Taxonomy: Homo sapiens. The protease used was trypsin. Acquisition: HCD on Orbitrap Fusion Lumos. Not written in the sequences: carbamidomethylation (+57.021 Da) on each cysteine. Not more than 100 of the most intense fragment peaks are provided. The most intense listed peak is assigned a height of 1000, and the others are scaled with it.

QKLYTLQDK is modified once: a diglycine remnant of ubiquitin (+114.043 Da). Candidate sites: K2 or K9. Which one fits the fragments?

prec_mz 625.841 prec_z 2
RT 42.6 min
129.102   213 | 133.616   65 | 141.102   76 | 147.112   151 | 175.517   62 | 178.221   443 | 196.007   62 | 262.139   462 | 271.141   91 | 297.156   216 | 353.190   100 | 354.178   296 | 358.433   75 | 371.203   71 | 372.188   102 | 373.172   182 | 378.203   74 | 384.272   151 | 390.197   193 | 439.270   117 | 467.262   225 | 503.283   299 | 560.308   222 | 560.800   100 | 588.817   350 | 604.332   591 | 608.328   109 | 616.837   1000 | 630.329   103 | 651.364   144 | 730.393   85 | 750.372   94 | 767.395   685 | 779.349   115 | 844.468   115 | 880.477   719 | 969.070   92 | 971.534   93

K2 fits y5 at 604.332, y6 at 767.395 and y7 at 880.477; the alternative, K9, fails to. It is on K2, making the peptide QK[GG]LYTLQDK.

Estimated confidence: secure
Assignments: 129.102 = y1-H2O | 147.112 = y1 | 262.139 = y2 | 353.190 = b2-H2O | 354.178 = b2-NH3 | 371.203 = b2 | 372.188 = y3-H2O | 373.172 = y3-NH3 | 378.203 = int. LYT | 390.197 = y3 | 467.262 = b3-NH3 | 503.283 = y4 | 604.332 = y5 | 616.837 = parent-H2O 2+ | 630.329 = b4-NH3 | 730.393 = b5-H2O | 750.372 = y6-NH3 | 767.395 = y6 | 844.468 = b6-NH3 | 880.477 = y7 | 971.534 = b7-H2O